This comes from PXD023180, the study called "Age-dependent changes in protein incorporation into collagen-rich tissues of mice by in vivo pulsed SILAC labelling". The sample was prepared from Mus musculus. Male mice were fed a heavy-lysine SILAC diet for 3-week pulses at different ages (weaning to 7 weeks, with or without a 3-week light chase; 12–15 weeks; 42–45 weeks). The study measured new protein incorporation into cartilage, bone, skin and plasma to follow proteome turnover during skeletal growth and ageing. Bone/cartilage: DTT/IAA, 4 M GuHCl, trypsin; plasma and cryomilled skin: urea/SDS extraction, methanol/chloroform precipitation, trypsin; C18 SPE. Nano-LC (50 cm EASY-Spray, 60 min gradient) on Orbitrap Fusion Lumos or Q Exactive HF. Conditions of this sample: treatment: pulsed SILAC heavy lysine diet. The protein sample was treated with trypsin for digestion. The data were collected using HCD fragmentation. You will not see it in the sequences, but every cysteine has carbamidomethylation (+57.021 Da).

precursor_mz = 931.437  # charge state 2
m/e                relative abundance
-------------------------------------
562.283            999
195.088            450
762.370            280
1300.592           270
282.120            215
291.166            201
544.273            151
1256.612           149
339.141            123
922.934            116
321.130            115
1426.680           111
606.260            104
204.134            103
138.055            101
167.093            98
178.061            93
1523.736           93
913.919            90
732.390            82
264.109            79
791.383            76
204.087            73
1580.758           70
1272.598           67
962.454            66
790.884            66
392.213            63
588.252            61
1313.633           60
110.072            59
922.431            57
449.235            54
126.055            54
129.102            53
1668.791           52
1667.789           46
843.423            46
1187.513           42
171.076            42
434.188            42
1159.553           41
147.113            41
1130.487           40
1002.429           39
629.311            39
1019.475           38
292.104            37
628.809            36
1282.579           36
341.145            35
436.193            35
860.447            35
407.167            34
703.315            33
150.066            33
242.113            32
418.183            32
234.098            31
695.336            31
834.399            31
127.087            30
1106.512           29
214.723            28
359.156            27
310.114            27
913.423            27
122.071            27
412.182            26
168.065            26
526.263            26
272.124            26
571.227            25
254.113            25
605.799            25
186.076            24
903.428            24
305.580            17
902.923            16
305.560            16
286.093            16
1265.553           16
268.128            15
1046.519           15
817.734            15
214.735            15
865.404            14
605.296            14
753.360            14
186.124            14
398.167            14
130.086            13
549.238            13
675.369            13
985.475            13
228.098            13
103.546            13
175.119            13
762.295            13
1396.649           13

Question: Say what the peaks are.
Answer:
147.113	y1
204.134	y2
291.166	y3
392.213	y4
449.235	y5
562.283	y6
675.369	y7
732.390	y8
860.447	y9
1046.519	y11
1159.553	y12
1256.612	y13
628.809	y13²⁺
1313.633	y14
1426.680	y15
1523.736	y16
762.370	y16²⁺
1580.758	y17
790.884	y17²⁺
1667.789	y18
834.399	y18²⁺
902.923	y19²⁺
195.088	b2
282.120	b3
339.141	b4
436.193	b5
549.238	b6
606.260	b7
703.315	b8
1002.429	b11
1130.487	b12
1187.513	b13
1300.592	b14
129.102	y1-H2O
130.086	y1-NH3
186.124	y2-H2O
544.273	y6-H2O
843.423	y9-NH3
753.360	y16-H2O²⁺
264.109	b3-H2O
321.130	b4-H2O
418.183	b5-H2O
588.252	b7-H2O
1282.579	b14-H2O
167.093	a2
1272.598	a14
922.431	precursor-H2O²⁺
171.076	int. P(+15.99)G
242.113	int. SGP
254.113	int. P(+15.99)GT-H2O
268.128	int. GPP(+15.99)
272.124	int. P(+15.99)GT
359.156	int. P(+15.99)GTS
110.072	immonium H
629.311	y13²⁺ 13C
791.383	y17²⁺ 13C
903.428	y19²⁺ 13C
922.934	precursor-H2O²⁺ 13C
1668.791	y18 13C

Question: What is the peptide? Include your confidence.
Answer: GHSGPP(+15.99)GPP(+15.99)GEQGLP(+15.99)GTSGK
Confidence in the match: 90%